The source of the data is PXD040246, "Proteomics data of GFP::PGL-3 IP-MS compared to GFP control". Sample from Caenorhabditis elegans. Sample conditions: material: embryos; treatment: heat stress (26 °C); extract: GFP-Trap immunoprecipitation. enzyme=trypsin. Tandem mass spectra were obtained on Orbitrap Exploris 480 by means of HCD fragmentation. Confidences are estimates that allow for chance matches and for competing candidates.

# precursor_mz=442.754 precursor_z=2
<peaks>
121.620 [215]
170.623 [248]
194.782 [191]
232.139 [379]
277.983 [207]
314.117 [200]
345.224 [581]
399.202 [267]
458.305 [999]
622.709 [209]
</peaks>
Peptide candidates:
1) [-17.0265]-QMAILLGR: 0.99
Chemical formula: C39H69N11O10S; Calculated mass: 883.4950 Da; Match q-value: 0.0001; From protein: 26S proteasome non-ATPase regulatory subunit 2 (rpn-1, Q9GZH5); Taxon: Caenorhabditis elegans; Residues whose order the peaks leave open: Q1-A3, G7-R8
Peaks accounted for:
232.139	y2
345.224	y3
458.305	y4
314.117	b3